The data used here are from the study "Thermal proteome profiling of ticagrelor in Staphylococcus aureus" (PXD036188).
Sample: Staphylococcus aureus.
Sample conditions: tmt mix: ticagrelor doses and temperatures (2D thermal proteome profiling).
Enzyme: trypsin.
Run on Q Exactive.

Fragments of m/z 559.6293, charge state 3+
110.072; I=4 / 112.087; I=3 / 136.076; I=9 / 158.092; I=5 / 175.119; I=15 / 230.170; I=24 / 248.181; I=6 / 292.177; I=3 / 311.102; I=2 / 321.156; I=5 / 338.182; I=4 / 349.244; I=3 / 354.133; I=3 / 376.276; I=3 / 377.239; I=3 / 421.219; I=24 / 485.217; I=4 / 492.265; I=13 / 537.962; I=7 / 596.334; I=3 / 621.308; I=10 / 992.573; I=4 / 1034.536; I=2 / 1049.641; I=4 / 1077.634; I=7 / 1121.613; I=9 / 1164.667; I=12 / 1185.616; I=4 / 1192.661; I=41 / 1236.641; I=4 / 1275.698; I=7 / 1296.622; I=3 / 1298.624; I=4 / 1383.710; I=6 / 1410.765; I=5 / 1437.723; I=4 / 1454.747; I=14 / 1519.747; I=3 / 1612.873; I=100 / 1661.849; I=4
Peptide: [TMT6plex]-FDEVK[TMT6plex]DM[Oxidation]YR
Chance of being right: 0.99
Chemical formula: C69[13C]8H119N15[15N]2O22S
Calculated monoisotopic mass: 1675.8645 Da
Mass error: +0.9 ppm
Cleavages seen: 7 of 8
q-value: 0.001
Protein: Pyruvate carboxylase (pycA, A0A0H3JRU9)
Position in protein: 855-863
Protein's organism: Staphylococcus aureus
Assignments: 175.12 y1; 338.18 y2; 485.22 y3; 1185.62 y7; 377.24 b1; 492.27 b2; 621.31 b3; 1077.63 b5; 1192.66 b6; 158.09 y1-NH3; 321.16 y2-NH3; 421.22 y3-CH4SO; 992.57 y6-CH4SO; 1121.61 y7-CH4SO; 1236.64 y8-CH4SO; 1275.70 b7-CH4SO; 349.24 a1; 1049.64 a5; 1164.67 a6; 112.09 R-NH3 immonium; 136.08 Y immonium; 230.17 intact tag